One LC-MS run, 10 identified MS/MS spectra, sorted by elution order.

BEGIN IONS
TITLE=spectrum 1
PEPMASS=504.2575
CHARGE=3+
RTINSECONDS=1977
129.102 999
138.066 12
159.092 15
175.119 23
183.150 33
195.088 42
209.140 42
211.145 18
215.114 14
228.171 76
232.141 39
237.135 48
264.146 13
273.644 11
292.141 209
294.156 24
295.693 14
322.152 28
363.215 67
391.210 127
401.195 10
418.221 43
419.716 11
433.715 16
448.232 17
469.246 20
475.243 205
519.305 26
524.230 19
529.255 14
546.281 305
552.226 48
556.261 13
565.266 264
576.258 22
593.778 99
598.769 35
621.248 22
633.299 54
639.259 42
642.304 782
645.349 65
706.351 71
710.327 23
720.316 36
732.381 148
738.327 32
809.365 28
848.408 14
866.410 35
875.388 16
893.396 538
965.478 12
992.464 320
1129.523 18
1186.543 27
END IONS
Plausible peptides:
1. VKPGHVC[+58.0055]SVAGWGR	90%
Explained peaks: y1 at 175.12, y2 at 232.14, y3 at 418.22, y4 at 475.24, y5 at 546.28, y5++ at 273.64, y6 at 645.35, y7 at 732.38, y8 at 893.40, y9 at 992.46, y10 at 1129.52, y10++ at 565.27, y11 at 1186.54, y11++ at 593.78, y12++ at 642.30, y13++ at 706.35, b2 at 228.17, b5 at 519.31, b8++ at 433.72, y2-NH3 at 215.11, y3-NH3 at 401.20, y5-NH3 at 529.26, y8-H2O at 875.39, y10-H2O++ at 556.26, y12-H2O++ at 633.30, b2-NH3 at 211.15, b8-H2O at 848.41, GH internal at 195.09, HV-CO internal at 209.14, HV internal at 237.14, PGH internal at 292.14, GHV internal at 294.16, PGHV internal at 391.21, PGHVC[+58.0055] internal at 552.23, PGHVC[+58.0055]S internal at 639.26, immonium W at 159.09

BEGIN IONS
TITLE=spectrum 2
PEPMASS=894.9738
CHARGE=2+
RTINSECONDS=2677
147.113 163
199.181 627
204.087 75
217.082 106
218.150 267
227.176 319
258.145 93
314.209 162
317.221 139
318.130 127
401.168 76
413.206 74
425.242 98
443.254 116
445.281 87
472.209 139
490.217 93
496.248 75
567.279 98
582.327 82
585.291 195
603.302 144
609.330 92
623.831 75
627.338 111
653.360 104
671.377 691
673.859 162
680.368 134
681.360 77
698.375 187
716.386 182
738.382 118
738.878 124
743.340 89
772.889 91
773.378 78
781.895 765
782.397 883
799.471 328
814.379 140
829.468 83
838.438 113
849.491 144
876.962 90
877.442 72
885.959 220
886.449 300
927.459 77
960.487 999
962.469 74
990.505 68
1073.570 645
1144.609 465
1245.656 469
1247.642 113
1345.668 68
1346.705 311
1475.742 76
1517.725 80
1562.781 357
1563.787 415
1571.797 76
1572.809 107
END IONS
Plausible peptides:
1. LISETTAIC[+58.0055]KPEQVAK	90%
Explained peaks: y1 at 147.11, y2 at 218.15, y3 at 317.22, y4 at 445.28, y6 at 671.38, y7 at 799.47, y8 at 960.49, y9 at 1073.57, y10 at 1144.61, y11 at 1245.66, y12 at 1346.71, y12++ at 673.86, y13 at 1475.74, y13++ at 738.38, y14 at 1562.78, y14++ at 781.90, y15++ at 838.44, b2 at 227.18, b3 at 314.21, b4 at 443.25, b7 at 716.39, b8 at 829.47, b14 at 1571.80, y6-H2O at 653.36, y14-H2O++ at 772.89, y14-NH3++ at 773.38, b4-H2O at 425.24, b6-H2O at 627.34, b7-H2O at 698.38, a2 at 199.18, SE internal at 217.08, SET internal at 318.13, y13++ isotope at 738.88, y14++ isotope at 782.40, y14 isotope at 1563.79, b14 isotope at 1572.81

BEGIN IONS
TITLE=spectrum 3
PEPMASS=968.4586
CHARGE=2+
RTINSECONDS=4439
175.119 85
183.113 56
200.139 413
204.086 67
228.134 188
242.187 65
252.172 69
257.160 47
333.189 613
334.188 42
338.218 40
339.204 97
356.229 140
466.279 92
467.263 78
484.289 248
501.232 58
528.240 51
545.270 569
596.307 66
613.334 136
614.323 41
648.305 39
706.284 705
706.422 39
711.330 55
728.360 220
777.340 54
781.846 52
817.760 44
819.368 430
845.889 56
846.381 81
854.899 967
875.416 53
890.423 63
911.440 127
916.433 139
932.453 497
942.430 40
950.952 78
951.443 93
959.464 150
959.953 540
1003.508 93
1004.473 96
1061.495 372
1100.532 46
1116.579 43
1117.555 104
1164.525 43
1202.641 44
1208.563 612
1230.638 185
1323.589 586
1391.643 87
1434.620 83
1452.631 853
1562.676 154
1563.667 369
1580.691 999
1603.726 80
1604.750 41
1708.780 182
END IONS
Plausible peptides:
1. NLKQEDFELLC[+58.0055]PDGTR	90%
Explained peaks: y1 at 175.12, y3 at 333.19, y5 at 545.27, y6 at 706.28, y7 at 819.37, y8 at 932.45, y9 at 1061.50, y10 at 1208.56, y11 at 1323.59, y12 at 1452.63, y13 at 1580.69, y14 at 1708.78, y14++ at 854.90, y15++ at 911.44, b2 at 228.13, b3 at 356.23, b4 at 484.29, b5 at 613.33, b6 at 728.36, b8 at 1004.47, b9 at 1117.56, b10 at 1230.64, b11 at 1391.64, b13 at 1603.73, y5-NH3 at 528.24, y12-H2O at 1434.62, y13-H2O at 1562.68, y13-NH3 at 1563.67, y13-H2O++ at 781.85, y14-H2O++ at 845.89, y14-NH3++ at 846.38, b3-H2O at 338.22, b3-NH3 at 339.20, b4-H2O at 466.28, b4-NH3 at 467.26, b5-NH3 at 596.31, b6-NH3 at 711.33, b9-NH3 at 1100.53, a2 at 200.14, a10 at 1202.64, precursor-H2O++ at 959.46, precursor-NH3++ at 959.95, LK internal at 242.19, KQ internal at 257.16, KQED internal at 501.23, y3 isotope at 334.19, b13 isotope at 1604.75

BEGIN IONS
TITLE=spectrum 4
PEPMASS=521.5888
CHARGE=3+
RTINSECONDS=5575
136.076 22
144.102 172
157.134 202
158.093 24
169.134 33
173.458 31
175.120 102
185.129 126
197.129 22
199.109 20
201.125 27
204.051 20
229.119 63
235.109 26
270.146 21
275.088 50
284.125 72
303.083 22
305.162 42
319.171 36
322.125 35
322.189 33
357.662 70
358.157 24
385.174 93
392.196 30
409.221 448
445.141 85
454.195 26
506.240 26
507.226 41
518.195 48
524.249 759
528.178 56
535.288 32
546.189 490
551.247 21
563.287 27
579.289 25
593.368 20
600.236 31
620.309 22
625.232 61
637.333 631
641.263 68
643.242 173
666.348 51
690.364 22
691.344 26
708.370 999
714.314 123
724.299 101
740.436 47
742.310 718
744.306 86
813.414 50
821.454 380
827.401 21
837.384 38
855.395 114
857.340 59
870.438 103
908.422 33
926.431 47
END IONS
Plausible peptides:
1. TPADC[+58.0055]PVIAIDSFR	90%
Explained peaks: y1 at 175.12, y2 at 322.19, y3 at 409.22, y4 at 524.25, y5 at 637.33, y5++ at 319.17, y6 at 708.37, y7 at 821.45, b2 at 199.11, b3 at 270.15, b4 at 385.17, b5 at 546.19, b6 at 643.24, b7 at 742.31, b8 at 855.40, b9 at 926.43, y1-NH3 at 158.09, y2-NH3 at 305.16, y3-NH3 at 392.20, y4-H2O at 506.24, y4-NH3 at 507.23, y5-NH3 at 620.31, y6-H2O at 690.36, y6-NH3 at 691.34, b5-H2O at 528.18, b6-H2O at 625.23, b7-H2O at 724.30, b8-H2O at 837.38, b9-H2O at 908.42, a5 at 518.20, a7 at 714.31, a8 at 827.40, IA-CO internal at 157.13, PV-CO internal at 169.13, IA internal at 185.13, PV internal at 197.13, ID-CO internal at 201.13, ID internal at 229.12, SF internal at 235.11, PAD internal at 284.13, PADC[+58.0055] internal at 445.14, PADC[+58.0055]PV internal at 641.26

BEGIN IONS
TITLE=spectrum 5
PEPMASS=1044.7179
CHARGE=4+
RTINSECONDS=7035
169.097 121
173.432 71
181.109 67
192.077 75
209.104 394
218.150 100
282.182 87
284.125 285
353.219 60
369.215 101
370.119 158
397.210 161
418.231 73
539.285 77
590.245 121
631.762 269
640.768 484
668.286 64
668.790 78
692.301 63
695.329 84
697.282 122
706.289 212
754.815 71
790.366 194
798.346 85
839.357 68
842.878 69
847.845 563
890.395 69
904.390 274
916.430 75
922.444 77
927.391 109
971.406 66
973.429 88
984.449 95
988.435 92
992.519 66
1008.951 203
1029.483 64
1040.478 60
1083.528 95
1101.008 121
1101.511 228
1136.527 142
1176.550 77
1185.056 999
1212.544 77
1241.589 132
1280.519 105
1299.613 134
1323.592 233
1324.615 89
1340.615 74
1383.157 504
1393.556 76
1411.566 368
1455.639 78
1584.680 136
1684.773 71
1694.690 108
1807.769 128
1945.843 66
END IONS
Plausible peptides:
1. AHC[+58.0055]LSEVEHDTMPADLPAIAADFVEDQEVC[+58.0055]KNYAEAK	90%
Explained peaks: y2 at 218.15, y4 at 418.23, y6 at 695.33, y8 at 984.45, y9 at 1083.53, y10 at 1212.54, y11 at 1340.62, y12 at 1455.64, y13 at 1584.68, y16 at 1945.84, y16++ at 973.43, y17++ at 1008.95, y19++ at 1101.01, y20++ at 1136.53, y21++ at 1185.06, y21+++ at 790.37, y22++ at 1241.59, y25++ at 1383.16, y25+++ at 922.44, b2 at 209.10, b3 at 370.12, b7 at 798.35, b8 at 927.39, b10++ at 590.25, b11 at 1280.52, b11++ at 640.77, b12 at 1411.57, b12++ at 706.29, b13++ at 754.82, b15 at 1694.69, b15++ at 847.85, b16 at 1807.77, b16++ at 904.39, b18++ at 988.44, y11-NH3 at 1323.59, y21-NH3++ at 1176.55, b11-H2O++ at 631.76, b12-H2O at 1393.56, b12-H2O++ at 697.28, a2 at 181.11, precursor-NH3++++ at 1040.48, PA internal at 169.10, LPA internal at 282.18, PAD internal at 284.13, PAIA internal at 353.22, PADL internal at 397.21, PAIAAD internal at 539.29, y19++ isotope at 1101.51, y11-NH3 isotope at 1324.62

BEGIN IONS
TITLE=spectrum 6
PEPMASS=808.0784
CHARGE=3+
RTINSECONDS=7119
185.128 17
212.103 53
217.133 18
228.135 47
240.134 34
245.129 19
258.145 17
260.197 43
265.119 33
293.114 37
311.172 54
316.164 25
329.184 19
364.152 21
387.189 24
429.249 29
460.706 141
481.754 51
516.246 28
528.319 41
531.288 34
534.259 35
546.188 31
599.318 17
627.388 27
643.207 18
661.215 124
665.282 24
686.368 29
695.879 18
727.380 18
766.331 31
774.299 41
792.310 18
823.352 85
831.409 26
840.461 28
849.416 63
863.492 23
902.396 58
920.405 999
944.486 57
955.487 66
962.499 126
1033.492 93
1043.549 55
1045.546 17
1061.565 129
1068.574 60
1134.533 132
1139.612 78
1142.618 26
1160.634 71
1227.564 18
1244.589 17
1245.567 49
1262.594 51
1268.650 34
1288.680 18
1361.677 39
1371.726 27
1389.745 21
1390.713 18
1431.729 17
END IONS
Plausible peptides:
1. EKEFPFALVVQTLPGTC[+58.0055]EDLK	90%
Explained peaks: y2 at 260.20, y5 at 665.28, y6 at 766.33, y7 at 823.35, y8 at 920.41, y8++ at 460.71, y9 at 1033.49, y10 at 1134.53, y11 at 1262.59, y12 at 1361.68, b2 at 258.15, b3 at 387.19, b4 at 534.26, b7 at 849.42, b8 at 962.50, b8++ at 481.75, b9 at 1061.57, b9++ at 531.29, b10 at 1160.63, b12 at 1389.75, y8-H2O at 902.40, y11-H2O at 1244.59, y11-NH3 at 1245.57, b2-H2O at 240.13, b4-H2O at 516.25, b7-H2O at 831.41, b8-H2O at 944.49, b9-H2O at 1043.55, b10-H2O at 1142.62, b12-H2O at 1371.73, b12-H2O++ at 686.37, AL internal at 185.13, FP-CO internal at 217.13, VQ internal at 228.14, FP internal at 245.13, VQT-H2O internal at 311.17, PFA internal at 316.16, VQT internal at 329.18, PFAL internal at 429.25, PFALV internal at 528.32, PGTC[+58.0055]E internal at 546.19, PFALVV internal at 627.39, PGTC[+58.0055]ED internal at 661.22

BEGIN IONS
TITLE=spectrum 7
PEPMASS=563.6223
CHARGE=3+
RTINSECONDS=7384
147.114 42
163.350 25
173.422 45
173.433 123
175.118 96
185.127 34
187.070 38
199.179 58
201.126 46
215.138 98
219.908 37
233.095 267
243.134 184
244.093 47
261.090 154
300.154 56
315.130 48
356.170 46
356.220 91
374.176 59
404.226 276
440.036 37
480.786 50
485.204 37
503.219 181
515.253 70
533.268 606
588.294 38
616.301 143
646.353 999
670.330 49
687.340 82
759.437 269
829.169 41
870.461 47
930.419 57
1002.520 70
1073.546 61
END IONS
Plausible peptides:
1. C[+58.0055]VLELADQILETQR	90%
Explained peaks: y1 at 175.12, y3 at 404.23, y4 at 533.27, y5 at 646.35, y6 at 759.44, y8 at 1002.52, b2 at 261.09, b3 at 374.18, b4 at 503.22, b5 at 616.30, b6 at 687.34, b8 at 930.42, y4-H2O at 515.25, y7-NH3 at 870.46, b4-H2O at 485.20, a2 at 233.10, LA internal at 185.13, AD internal at 187.07, LE-CO internal at 215.14, LE internal at 243.13, DQ internal at 244.09, LAD internal at 300.15, ADQ internal at 315.13, LEL internal at 356.22

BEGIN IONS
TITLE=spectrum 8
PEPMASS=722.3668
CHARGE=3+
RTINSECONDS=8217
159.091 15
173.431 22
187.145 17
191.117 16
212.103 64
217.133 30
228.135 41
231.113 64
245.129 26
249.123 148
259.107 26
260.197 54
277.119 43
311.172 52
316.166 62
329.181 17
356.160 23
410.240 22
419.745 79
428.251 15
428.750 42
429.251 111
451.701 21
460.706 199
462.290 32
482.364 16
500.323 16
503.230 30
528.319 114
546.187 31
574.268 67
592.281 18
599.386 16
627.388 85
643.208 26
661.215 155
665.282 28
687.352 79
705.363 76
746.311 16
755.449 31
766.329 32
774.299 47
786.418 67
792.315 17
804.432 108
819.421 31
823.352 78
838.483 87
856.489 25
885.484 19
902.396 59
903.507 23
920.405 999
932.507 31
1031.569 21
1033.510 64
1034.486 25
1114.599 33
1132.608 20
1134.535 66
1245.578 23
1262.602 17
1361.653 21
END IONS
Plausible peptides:
1. EFPFALVVQTLPGTC[+58.0055]EDLK	90%
Explained peaks: y2 at 260.20, y5 at 665.28, y6 at 766.33, y7 at 823.35, y8 at 920.41, y8++ at 460.71, y10 at 1134.54, y11 at 1262.60, y12 at 1361.65, b2 at 277.12, b5 at 592.28, b6 at 705.36, b7 at 804.43, b8 at 903.51, b9 at 1031.57, b10 at 1132.61, y8-H2O at 902.40, y8-H2O++ at 451.70, y11-NH3 at 1245.58, b2-H2O at 259.11, b3-H2O at 356.16, b4-H2O at 503.23, b5-H2O at 574.27, b6-H2O at 687.35, b7-H2O at 786.42, b8-H2O at 885.48, b10-H2O at 1114.60, a2 at 249.12, FP-CO internal at 217.13, VQ internal at 228.14, FP internal at 245.13, VQT-H2O internal at 311.17, PFA internal at 316.17, VQT internal at 329.18, VVQT internal at 428.25, PFAL internal at 429.25, PFALV internal at 528.32, PGTC[+58.0055]E internal at 546.19, PFALVV internal at 627.39, PGTC[+58.0055]ED internal at 661.22

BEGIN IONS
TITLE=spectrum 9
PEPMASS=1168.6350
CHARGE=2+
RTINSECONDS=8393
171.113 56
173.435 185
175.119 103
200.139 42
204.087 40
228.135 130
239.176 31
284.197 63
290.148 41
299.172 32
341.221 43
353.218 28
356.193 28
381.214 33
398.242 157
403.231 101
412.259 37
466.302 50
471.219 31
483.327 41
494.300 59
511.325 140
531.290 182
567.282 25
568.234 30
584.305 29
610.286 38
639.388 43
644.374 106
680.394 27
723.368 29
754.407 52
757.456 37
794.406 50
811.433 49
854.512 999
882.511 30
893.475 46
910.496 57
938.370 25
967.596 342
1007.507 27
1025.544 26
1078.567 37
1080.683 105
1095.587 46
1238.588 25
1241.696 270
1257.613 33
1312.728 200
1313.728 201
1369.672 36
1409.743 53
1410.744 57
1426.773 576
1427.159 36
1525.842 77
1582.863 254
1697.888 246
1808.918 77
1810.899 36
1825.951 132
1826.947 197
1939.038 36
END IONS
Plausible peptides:
1. AVLNLQDGVNAC[+58.0055]ILPLLQIDR	90%
Explained peaks: y1 at 175.12, y2 at 290.15, y3 at 403.23, y4 at 531.29, y5 at 644.37, y6 at 757.46, y7 at 854.51, y8 at 967.60, y9 at 1080.68, y10 at 1241.70, y11 at 1312.73, y12 at 1426.77, y13 at 1525.84, y14 at 1582.86, y15 at 1697.89, y16 at 1825.95, y17 at 1939.04, b2 at 171.11, b3 at 284.20, b4 at 398.24, b5 at 511.33, b6 at 639.39, b7 at 754.41, b8 at 811.43, b9 at 910.50, b11 at 1095.59, b13 at 1369.67, y12-NH3 at 1409.74, y16-NH3 at 1808.92, b4-NH3 at 381.21, b5-NH3 at 494.30, b8-NH3 at 794.41, b9-NH3 at 893.48, b12-H2O at 1238.59, a5 at 483.33, a9 at 882.51, LN-CO internal at 200.14, LN internal at 228.14, LNL internal at 341.22, NLQ internal at 356.19, NLQD internal at 471.22, PLLQID internal at 680.39, y11 isotope at 1313.73, y12-NH3 isotope at 1410.74, y16 isotope at 1826.95

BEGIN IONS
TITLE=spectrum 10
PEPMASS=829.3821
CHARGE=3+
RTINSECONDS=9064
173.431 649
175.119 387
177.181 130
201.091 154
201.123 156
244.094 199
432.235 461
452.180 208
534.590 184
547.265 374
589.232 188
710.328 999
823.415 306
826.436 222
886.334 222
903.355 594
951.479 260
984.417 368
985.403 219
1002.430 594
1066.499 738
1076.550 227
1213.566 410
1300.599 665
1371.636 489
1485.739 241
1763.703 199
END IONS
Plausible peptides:
1. QAC[+58.0055]LDQDAVIASFDQLYDAWR	90%
Explained peaks: y1 at 175.12, y3 at 432.24, y4 at 547.27, y5 at 710.33, y6 at 823.42, y7 at 951.48, y8 at 1066.50, y9 at 1213.57, y10 at 1300.60, y11 at 1371.64, b5 at 589.23, b8 at 903.36, b9 at 1002.43, b8-NH3 at 886.33, b9-H2O at 984.42, b9-NH3 at 985.40, DQ internal at 244.09

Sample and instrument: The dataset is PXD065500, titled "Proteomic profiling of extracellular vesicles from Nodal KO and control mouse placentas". The sample material stems from Mus musculus. Sample conditions: material: placental extracellular vesicles; time: embryonic day 10.5; extract: size exclusion chromatography EVs, gel band. The digest was prepared with trypsin. Which instrument? Orbitrap Fusion.